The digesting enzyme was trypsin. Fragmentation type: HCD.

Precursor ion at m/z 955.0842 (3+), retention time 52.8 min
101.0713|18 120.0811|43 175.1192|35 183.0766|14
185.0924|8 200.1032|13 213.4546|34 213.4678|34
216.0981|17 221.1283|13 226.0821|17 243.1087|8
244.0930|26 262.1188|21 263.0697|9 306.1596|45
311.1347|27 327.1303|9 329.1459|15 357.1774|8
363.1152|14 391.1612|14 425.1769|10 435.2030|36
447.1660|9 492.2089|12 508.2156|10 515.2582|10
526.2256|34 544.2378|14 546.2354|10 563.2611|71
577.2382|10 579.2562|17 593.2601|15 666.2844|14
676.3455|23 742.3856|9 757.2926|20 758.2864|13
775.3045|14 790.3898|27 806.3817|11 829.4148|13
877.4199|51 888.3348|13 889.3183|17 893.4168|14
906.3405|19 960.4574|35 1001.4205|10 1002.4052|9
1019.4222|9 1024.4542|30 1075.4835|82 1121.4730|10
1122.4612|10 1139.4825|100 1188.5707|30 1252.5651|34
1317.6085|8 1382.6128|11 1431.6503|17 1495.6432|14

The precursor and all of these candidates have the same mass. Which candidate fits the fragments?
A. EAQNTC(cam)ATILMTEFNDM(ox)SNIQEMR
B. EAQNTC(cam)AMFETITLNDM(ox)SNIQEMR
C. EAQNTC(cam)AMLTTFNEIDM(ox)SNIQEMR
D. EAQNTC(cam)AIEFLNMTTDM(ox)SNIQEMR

Option C.

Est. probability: 99%
Fragment ions:
imm Q: 101.07
imm F: 120.08
y1: 175.12
b2-H2O: 183.08
int(AQ): 200.10
int(NT): 216.10
int(NE-H2O): 226.08
int(QN): 243.11
int(NE): 244.09
int(FN): 262.12
int(DM(ox)): 263.07
y2: 306.16
b3-H2O: 311.13
b3: 329.15
int(NEI): 357.18
int(C(cam)AM): 363.12
int(FNE): 391.16
b4-H2O: 425.18
y3: 435.20
int(NTC(cam)A): 447.17
int(TFNE): 492.21
b5-H2O: 526.23
b5: 544.24
y4-NH3: 546.24
y4: 563.26
y5: 676.35
b7-H2O: 757.29
b7: 775.30
y6: 790.39
y7: 877.42
b8-H2O: 888.33
b8-NH3: 889.32
b8: 906.34
y8-CH4SO: 960.46
b9-H2O: 1001.42
b9-NH3: 1002.41
b9: 1019.42
y8: 1024.45
y9-CH4SO: 1075.48
y9-H2O: 1121.47
y9-NH3: 1122.46
y9: 1139.48
y10-CH4SO: 1188.57
y10: 1252.57
y11-CH4SO: 1317.61
y12-CH4SO: 1431.65
y12: 1495.64